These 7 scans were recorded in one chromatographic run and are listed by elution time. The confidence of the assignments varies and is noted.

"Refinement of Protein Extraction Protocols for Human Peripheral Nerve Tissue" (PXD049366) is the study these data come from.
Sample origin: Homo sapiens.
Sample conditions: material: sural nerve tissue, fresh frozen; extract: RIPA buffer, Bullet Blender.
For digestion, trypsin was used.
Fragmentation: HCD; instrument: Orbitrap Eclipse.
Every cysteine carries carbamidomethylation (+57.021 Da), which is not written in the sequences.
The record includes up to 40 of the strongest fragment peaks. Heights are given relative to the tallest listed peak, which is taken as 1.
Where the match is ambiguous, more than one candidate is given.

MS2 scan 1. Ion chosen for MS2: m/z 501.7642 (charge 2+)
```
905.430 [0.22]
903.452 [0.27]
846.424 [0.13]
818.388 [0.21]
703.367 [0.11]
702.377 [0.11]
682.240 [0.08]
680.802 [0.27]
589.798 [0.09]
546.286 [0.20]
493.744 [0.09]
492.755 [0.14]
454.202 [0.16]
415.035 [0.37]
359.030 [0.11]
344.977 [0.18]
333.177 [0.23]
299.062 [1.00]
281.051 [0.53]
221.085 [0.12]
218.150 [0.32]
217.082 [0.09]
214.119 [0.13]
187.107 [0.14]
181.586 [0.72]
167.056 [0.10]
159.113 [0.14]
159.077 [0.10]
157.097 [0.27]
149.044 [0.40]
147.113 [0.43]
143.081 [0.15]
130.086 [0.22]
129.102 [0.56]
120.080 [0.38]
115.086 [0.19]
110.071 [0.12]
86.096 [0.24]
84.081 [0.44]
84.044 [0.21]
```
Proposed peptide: VGGSGVNVN[Deamidated]AK
Confidence: very likely
Monoisotopic mass: 1001.5142 Da | Protein's organism: Homo sapiens | Order not shown by the fragments: G5-V6, N7-V8
Peak annotations: imm(K-NH3) = 84.08 | a2+ = 129.10 | y1-NH3+ = 130.09 | y1+ = 147.11 | b2+ = 157.10 | b3+ = 214.12 | y2+ = 218.15 | y3+ = 333.18 | precursor-H2O++ = 492.76 | y5+ = 546.29 | y7+ = 702.38 | y9+ = 846.42 | y10+ = 903.45

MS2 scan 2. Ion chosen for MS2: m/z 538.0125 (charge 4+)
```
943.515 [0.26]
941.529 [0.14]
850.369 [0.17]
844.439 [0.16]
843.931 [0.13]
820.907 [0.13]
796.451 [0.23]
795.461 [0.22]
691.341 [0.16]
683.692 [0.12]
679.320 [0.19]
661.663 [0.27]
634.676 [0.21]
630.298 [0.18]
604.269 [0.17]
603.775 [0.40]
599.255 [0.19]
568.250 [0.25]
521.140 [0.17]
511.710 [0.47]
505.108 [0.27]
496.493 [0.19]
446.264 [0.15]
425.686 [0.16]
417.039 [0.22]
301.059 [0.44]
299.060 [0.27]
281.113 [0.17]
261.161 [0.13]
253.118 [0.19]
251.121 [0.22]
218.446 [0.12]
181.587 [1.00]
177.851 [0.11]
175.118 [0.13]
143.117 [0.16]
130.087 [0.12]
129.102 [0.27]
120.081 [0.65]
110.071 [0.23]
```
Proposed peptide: IFFHLN[Deamidated]AVALGDGGHYTCR
Confidence: very likely
Monoisotopic mass: 2148.0211 Da | Protein's organism: Homo sapiens | Order not shown by the fragments: F3-A7, G11-D12, G13-H15, Y16-C18
Peak annotations: imm(H) = 110.07 | imm(F) = 120.08 | y1+ = 175.12 | b2+ = 261.16 | y7++ = 425.69 | y9++ = 511.71 | y10++ = 568.25 | y4+ = 599.26 | y11++ = 603.78 | y17+++ = 630.30 | y18+++ = 679.32 | b7+ = 844.44 | y7+ = 850.37 | b8+ = 943.52

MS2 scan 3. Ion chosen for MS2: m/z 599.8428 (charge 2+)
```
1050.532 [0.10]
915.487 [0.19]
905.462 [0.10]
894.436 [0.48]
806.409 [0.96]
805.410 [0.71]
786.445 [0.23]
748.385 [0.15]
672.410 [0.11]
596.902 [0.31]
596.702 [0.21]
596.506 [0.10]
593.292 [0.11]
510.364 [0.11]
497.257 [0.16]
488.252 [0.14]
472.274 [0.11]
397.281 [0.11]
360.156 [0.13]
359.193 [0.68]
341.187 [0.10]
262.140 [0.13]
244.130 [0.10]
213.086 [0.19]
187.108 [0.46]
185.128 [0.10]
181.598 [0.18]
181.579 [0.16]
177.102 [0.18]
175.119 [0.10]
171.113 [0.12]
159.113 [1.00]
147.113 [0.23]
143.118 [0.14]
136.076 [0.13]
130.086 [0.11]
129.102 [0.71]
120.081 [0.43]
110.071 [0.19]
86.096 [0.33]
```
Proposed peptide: LGLKNNSIPDK
Confidence: near certain
Monoisotopic mass: 1197.6717 Da | Protein's organism: Homo sapiens | Order not shown by the fragments: L1-G2, K4-S7
Peak annotations: imm(L/I) = 86.10 | y1-H2O+ = 129.10 | y1-NH3+ = 130.09 | a2+ = 143.12 | y1+ = 147.11 | b2+ = 171.11 | y2-H2O+ = 244.13 | y2+ = 262.14 | y3+ = 359.19 | y4+ = 472.27 | y8+ = 915.49

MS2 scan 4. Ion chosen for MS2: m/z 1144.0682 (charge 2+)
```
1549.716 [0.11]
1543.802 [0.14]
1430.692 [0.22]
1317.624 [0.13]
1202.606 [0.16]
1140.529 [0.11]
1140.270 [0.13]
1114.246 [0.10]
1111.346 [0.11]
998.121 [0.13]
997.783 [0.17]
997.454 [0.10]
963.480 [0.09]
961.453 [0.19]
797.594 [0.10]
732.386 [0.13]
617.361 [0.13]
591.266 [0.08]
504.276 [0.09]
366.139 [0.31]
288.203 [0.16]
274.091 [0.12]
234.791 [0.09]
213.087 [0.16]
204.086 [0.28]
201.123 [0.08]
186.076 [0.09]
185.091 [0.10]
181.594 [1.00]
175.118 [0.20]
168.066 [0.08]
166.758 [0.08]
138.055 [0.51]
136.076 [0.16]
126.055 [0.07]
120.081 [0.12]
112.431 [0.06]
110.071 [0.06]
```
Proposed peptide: EISPDTTLLDLQNN[Deamidated]DISELR
Confidence: likely
Other possibilities: EISPDTTLLDLQN[Deamidated]NDISELR (long shot)
Same sequence; the site is what is uncertain.
Protein's organism: Homo sapiens
Peak annotations (top candidate): y1+ = 175.12 | y2+ = 288.20 | y4+ = 504.28 | y5+ = 617.36 | y6+ = 732.39 | y8+ = 961.45 | y10+ = 1202.61 | y11+ = 1317.62 | y12+ = 1430.69 | y13+ = 1543.80

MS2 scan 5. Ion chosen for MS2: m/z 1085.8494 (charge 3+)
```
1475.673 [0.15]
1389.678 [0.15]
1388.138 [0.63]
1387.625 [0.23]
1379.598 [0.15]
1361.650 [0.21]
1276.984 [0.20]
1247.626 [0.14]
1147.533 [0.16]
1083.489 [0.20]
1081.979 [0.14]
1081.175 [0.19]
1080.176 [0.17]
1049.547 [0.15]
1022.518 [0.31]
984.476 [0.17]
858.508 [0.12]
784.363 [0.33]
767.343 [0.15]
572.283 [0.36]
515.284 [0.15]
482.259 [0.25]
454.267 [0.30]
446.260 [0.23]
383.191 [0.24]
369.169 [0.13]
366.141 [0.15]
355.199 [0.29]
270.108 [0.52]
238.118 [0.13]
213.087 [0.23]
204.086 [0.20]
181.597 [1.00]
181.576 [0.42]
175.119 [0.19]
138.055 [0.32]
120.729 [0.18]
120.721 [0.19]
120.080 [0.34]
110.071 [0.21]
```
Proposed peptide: VPDGLPSALEQLYMEHNN[Deamidated]VYTVPDSYFR
Confidence: likely
Other possibilities: VPDGLPSALEQLYMEHN[Deamidated]NVYTVPDSYFR (long shot)
Same sequence; the site is what is uncertain.
Protein's organism: Homo sapiens
Peak annotations (top candidate): imm(H) = 110.07 | imm(F) = 120.08 | y1+ = 175.12 | internal-PDG = 270.11 | internal-GLPS = 355.20 | internal-PDGL = 383.19 | a5+ = 454.27 | b5+ = 482.26 | y4+ = 572.28 | y6-NH3+ = 767.34 | y6+ = 784.36 | y8+ = 984.48 | precursor-NH3+++ = 1080.18 | y9+ = 1147.53 | y11+ = 1361.65 | y23++ = 1387.63 | y23++ 13C = 1388.14 | y12+ = 1475.67

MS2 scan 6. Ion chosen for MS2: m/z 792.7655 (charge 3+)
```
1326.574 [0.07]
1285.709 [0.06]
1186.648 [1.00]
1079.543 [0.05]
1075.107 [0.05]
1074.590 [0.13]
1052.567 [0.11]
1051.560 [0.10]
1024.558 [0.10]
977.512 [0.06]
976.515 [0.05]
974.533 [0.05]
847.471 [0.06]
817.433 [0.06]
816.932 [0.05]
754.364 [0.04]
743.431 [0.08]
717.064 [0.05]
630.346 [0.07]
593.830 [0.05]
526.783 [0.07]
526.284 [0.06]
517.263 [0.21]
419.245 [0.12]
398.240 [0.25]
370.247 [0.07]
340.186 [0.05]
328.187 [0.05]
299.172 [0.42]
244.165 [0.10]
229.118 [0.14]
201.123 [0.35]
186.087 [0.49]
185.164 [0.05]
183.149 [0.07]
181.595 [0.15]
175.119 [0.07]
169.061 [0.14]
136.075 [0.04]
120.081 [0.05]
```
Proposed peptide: DLVPRPDSPAQQLKSPFQPVR via the M+1 peak
Confidence: toss-up
Peak annotations: imm(F) = 120.08 | y1+ = 175.12 | a2+ = 201.12 | b2+ = 229.12 | b3+ = 328.19 | y6+ = 743.43 | b15++ = 816.93 | b15++ 13C = 817.43 | b9+ = 977.51 | y18++ = 1024.56 | b19++ = 1051.56

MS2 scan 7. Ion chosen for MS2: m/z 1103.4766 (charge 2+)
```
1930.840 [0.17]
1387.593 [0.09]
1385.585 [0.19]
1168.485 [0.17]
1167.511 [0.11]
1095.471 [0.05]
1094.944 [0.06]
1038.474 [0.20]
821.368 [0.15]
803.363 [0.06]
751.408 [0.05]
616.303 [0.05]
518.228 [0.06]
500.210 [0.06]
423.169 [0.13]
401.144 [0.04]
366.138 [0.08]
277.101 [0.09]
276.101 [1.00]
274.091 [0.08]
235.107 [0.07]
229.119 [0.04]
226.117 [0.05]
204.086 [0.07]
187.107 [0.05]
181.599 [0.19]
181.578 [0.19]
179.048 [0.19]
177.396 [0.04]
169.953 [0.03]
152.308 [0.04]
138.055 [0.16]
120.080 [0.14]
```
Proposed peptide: DFSSVEGVSMEPGTFNVFPC
Confidence: very likely
Monoisotopic mass: 2204.9395 Da | Protein's organism: Homo sapiens | Order not shown by the fragments: D1-V8, S9-M10, P12-V17
Peak annotations: imm(F) = 120.08 | y1+ = 179.05 | internal-SV = 187.11 | internal-VE = 229.12 | a2+ = 235.11 | y2+ = 276.10 | y3+ = 423.17 | b5-H2O+ = 518.23 | b8-H2O+ = 803.36 | b8+ = 821.37 | y9+ = 1038.47 | y10+ = 1167.51 | b11+ = 1168.49 | y12+ = 1385.59 | b18+ = 1930.84